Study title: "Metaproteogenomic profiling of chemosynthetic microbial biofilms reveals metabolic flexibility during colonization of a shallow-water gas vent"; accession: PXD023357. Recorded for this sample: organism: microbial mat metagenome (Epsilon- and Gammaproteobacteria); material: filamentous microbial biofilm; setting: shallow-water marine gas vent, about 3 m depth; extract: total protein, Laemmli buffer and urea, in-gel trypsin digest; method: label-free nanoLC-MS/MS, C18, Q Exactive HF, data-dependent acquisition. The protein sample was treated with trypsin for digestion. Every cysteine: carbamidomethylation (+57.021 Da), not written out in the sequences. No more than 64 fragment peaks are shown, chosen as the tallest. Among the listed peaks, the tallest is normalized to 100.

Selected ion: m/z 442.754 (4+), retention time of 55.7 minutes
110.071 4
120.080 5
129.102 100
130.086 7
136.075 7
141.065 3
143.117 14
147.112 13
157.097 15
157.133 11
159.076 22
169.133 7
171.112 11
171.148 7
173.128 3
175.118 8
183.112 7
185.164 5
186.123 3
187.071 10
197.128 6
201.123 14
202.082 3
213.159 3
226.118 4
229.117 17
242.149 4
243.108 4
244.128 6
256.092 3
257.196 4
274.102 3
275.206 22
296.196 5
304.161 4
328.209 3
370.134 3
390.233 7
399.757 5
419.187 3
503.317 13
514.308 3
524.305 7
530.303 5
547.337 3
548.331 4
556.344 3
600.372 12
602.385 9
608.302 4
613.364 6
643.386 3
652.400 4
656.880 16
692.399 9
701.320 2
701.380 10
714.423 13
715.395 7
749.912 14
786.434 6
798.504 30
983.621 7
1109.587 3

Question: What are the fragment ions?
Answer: 147.112 (y1) | 275.206 (y2) | 390.233 (y3) | 503.317 (y4) | 602.385 (y5) | 798.504 (y7) | 399.757 (y7^2+) | 983.621 (y9) | 556.344 (y10^2+) | 613.364 (y11^2+) | 656.880 (y12^2+) | 692.399 (y13^2+) | 749.912 (y14^2+) | 157.097 (b2) | 130.086 (y1-17) | 257.196 (y2-18) | 547.337 (y10-18^2+) | 129.102 (a2) | 141.065 (int AS-18) | 159.076 (int AS) | 169.133 (int PV-28) | 185.164 (int VI-28) | 186.123 (int GK) | 187.071 (int DA) | 197.128 (int PV) | 201.123 (int ID-28) | 202.082 (int SN) | 213.159 (int VI) | 229.117 (int ID) | 243.108 (int NQ) | 244.128 (int DK) | 256.092 (int DAS-18) | 274.102 (int DAS) | 296.196 (int PVV) | 524.305 (int PVVLD) | 652.400 (int PVVLDK)

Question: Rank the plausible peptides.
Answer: GVIDASNQGKPVVLDKK
Confidence in the match: 99%

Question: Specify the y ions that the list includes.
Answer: y1, y2, y3, y4, y5, y7, y9, y10, y11, y12, y13 and y14.

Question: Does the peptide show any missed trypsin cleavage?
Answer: The missed-cleavage count is 1, with no cut after K16.